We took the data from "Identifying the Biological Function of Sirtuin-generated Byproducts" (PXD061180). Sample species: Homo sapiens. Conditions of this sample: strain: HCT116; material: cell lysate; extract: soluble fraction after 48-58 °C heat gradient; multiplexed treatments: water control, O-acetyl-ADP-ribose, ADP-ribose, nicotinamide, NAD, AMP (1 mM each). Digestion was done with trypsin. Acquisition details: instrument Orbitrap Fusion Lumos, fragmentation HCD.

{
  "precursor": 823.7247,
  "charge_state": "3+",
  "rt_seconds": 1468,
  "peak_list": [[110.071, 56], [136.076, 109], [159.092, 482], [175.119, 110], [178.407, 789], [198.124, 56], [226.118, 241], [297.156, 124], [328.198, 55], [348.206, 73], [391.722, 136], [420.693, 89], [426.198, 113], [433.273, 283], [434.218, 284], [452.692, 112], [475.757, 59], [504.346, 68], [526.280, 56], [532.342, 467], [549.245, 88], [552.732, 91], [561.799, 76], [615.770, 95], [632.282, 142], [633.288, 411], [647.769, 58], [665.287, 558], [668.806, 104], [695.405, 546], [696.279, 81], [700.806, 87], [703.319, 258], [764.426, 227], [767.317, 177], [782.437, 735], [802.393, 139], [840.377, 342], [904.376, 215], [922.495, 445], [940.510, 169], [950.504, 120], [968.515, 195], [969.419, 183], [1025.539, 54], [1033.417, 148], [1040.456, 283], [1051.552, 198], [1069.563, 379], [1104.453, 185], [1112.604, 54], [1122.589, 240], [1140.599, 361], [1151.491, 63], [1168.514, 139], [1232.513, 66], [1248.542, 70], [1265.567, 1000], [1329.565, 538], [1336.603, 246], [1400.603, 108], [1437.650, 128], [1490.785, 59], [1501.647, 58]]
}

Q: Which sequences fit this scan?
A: [TMTpro]-QVYSWTAPQAEHAM[Oxidation]DC[Carbamidomethyl]VR - 99%

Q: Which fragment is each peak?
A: 175.119 is y1, 434.218 is y3, 549.245 is y4, 696.279 is y5, 767.317 is y6, 904.376 is y7, 452.692 is y7++, 1033.417 is y8, 1104.453 is y9, 552.732 is y9++, 1232.513 is y10, 1329.565 is y11, 665.287 is y11++, 1400.603 is y12, 700.806 is y12++, 1501.647 is y13, 969.419 is y16++, 433.273 is b1, 532.342 is b2, 695.405 is b3, 782.437 is b4, 968.515 is b5, 1069.563 is b6, 1140.599 is b7, 632.282 is y5-CH4SO, 703.319 is y6-CH4SO, 840.377 is y7-CH4SO, 420.693 is y7-CH4SO++, 1040.456 is y9-CH4SO, 1168.514 is y10-CH4SO, 1265.567 is y11-CH4SO, 633.288 is y11-CH4SO++, 1336.603 is y12-CH4SO, 668.806 is y12-CH4SO++, 1437.650 is y13-CH4SO, 764.426 is b4-H2O, 950.504 is b5-H2O, 1051.552 is b6-H2O, 1122.589 is b7-H2O, 504.346 is a2, 1112.604 is a7, 802.393 is precursor-CH4SO+++, 198.124 is internal PQ-CO, 226.118 is internal PQ, 297.156 is internal APQ, 426.198 is internal PQAE, 110.071 is immonium H, 136.076 is immonium Y, 159.092 is immonium W